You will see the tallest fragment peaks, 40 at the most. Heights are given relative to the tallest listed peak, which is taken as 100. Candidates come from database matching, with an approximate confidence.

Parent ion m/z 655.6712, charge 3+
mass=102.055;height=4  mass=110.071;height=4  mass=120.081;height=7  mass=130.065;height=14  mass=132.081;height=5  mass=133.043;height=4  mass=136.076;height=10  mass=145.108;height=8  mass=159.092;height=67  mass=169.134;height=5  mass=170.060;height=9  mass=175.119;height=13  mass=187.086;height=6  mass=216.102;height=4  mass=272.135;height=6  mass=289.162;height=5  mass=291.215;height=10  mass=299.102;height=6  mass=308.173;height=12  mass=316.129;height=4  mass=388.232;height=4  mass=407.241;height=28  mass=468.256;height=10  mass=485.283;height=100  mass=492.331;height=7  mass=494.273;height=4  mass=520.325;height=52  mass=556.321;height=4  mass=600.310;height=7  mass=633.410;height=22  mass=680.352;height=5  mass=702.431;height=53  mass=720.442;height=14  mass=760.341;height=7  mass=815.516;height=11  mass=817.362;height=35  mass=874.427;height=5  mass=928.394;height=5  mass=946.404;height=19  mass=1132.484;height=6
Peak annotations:
y1 +R 175.119
y2 +N 289.162
y3 +V 388.232
y4 +P 485.283
y5 +D 600.310
y6 +C(cam) 760.341
y7 +G 817.362
y8 +E 946.404
y9 +W 1132.484
b1 +(itraq4)-Y 308.173
b2 +V 407.241
b3 +L 520.325
b4 +L 633.410
b5 +S 720.442
y2-NH3 272.135
y4-NH3 468.256
y8-H2O 928.394
b5-H2O 702.431
b6-H2O 815.516
a3 492.331
int(WE) 316.129
imm E 102.055
imm C(cam) 133.043
imm Y 136.076
imm W 159.092
cleaved tag 145.108
Proposed sequence: (itraq4)-YVLLSIWEGC(cam)DPVNR
Confidence: near certain, 99%
Close rivals: none close
Modifications: an iTRAQ 4-plex tag on the N-terminus and carbamidomethylation on C10
Molecular formula: C86[13C]3H137N22[15N]O25S
Bond coverage: 14 of 14
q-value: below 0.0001
Protein: Prolyl endopeptidase (Prep, Q9QUR6)
Protein positions: 246-260
Protein's organism: Mus musculus

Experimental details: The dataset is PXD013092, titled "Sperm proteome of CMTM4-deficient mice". The analysed material came from Mus musculus. Sample conditions: material: sperm; itraq mix: Cmtm4 knockout and wild type. The protein sample was treated with trypsin for digestion. Source instrument: Q Exactive.